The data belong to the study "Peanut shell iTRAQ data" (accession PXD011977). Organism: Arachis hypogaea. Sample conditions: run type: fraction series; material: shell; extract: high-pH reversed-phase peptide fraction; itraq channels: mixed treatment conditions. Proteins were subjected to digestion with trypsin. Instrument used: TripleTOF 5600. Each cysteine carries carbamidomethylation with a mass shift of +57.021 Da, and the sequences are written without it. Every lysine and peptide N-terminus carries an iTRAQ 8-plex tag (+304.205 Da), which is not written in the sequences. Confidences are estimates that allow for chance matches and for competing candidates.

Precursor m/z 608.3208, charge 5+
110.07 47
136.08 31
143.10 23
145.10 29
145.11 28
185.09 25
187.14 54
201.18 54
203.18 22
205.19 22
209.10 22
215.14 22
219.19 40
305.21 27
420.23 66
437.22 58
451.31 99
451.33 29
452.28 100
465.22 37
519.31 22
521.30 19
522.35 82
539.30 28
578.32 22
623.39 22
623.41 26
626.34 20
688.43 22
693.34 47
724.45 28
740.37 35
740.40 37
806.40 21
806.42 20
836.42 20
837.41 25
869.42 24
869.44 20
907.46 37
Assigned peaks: 110.07 (imm(H)), 305.21 (tag ion), 451.31 (y1+), 452.28 (b1+), 521.30 (b2-H2O+), 522.35 (y2+), 539.30 (b2+), 623.41 (y3+), 626.34 (b3+), 724.45 (y4+), 740.40 (b4+), 869.42 (b5+)
Proposed sequence: FSSNENTLTLGAQHALDPLTTAK (confidence 90%)
Mods: only the fixed ones; Calculated mass: 3036.6341 Da; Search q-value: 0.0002; Neutral mass: 3036.568 Da; Order not shown by the fragments: N6-L19